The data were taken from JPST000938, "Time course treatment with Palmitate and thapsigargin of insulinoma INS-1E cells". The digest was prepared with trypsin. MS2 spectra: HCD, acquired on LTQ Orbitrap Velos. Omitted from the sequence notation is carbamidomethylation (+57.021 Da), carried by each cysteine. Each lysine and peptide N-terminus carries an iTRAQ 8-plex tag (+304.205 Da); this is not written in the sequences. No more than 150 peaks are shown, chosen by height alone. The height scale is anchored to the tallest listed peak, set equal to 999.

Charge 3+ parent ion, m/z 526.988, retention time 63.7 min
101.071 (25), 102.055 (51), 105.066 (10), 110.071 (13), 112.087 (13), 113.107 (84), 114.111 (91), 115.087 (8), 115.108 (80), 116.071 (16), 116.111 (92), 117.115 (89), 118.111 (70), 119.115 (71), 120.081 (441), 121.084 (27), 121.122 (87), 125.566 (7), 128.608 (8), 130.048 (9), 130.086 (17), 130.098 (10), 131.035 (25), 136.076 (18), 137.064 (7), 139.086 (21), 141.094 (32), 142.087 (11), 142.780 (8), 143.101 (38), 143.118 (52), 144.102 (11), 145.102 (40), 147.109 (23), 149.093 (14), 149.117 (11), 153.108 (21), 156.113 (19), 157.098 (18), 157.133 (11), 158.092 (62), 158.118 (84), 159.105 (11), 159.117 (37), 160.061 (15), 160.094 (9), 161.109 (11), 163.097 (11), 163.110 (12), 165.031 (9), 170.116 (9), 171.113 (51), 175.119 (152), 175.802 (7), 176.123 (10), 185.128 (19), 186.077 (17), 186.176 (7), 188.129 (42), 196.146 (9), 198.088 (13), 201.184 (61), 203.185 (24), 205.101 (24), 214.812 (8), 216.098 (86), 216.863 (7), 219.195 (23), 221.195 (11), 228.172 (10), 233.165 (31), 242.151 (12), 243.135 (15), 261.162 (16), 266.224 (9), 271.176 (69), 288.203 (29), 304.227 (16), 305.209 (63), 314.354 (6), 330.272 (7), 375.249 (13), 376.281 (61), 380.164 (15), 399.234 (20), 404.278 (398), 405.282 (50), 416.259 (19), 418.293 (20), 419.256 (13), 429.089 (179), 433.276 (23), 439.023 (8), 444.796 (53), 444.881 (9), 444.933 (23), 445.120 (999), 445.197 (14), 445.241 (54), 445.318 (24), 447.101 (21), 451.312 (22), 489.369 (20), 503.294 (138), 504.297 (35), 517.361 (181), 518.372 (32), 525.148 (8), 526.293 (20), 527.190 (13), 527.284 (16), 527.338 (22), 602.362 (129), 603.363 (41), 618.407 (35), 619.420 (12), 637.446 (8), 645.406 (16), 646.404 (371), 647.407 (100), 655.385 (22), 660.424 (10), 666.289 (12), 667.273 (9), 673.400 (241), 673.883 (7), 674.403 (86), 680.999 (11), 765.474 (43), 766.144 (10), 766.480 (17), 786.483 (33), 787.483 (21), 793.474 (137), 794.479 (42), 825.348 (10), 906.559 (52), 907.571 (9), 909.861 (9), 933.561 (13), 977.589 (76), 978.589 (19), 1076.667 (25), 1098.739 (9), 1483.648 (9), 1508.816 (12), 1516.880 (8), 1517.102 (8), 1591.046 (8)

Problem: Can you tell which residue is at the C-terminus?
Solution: R, that is, arginine.

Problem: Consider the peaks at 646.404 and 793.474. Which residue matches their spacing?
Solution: The step is 147.070; phenylalanine (F) has residue mass 147.068 and matches it.

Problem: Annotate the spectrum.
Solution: 175.119: y1 | 288.203: y2 | 416.259: y3 | 503.294: y4 | 602.362: y5 | 673.400: y6 | 786.483: y7 | 933.561: y8 | 404.278: b1 | 517.361: b2 | 646.404: b3 | 793.474: b4 | 906.559: b5 | 977.589: b6 | 1076.667: b7 | 158.092: y1-NH3 | 271.176: y2-NH3 | 399.234: y3-NH3 | 655.385: y6-H2O | 376.281: a1 | 489.369: a2 | 618.407: a3 | 765.474: a4 | 143.118: internal AV-CO | 157.133: internal IA-CO | 171.113: internal AV | 185.128: internal IA | 198.088: internal SQ-H2O | 216.098: internal SQ | 233.165: internal FI-CO | 242.151: internal QL | 243.135: internal LE | 261.162: internal FI | 101.071: imm Q | 102.055: imm E | 112.087: imm R-NH3 | 305.209: intact tag | 113.107: reporter ion | 114.111: reporter ion | 115.108: reporter ion | 116.111: reporter ion | 117.115: reporter ion | 118.111: reporter ion | 119.115: reporter ion | 121.122: reporter ion | 176.123: y1 isotope | 405.282: b1 isotope | 504.297: y4 isotope | 518.372: b2 isotope | 603.363: y5 isotope | 619.420: a3 isotope | 647.407: b3 isotope | 674.403: y6 isotope | 766.480: a4 isotope | 787.483: y7 isotope | 794.479: b4 isotope | 907.571: b5 isotope | 978.589: b6 isotope

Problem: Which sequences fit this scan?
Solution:
1. VLEFIAVSQLR	near certain

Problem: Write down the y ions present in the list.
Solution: y1, y2, y3, y4, y5, y6, y7 and y8.

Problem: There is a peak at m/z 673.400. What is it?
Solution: The ion y6 gives the peak at m/z 673.400; it corresponds to the last 6 residues (AVSQLR), charge 1+.

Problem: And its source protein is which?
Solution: Lon protease homolog, mitochondrial (Lonp1, Q924S5, Rattus norvegicus), residues 491 to 501.

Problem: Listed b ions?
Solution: b1, b2, b3, b4, b5, b6 and b7.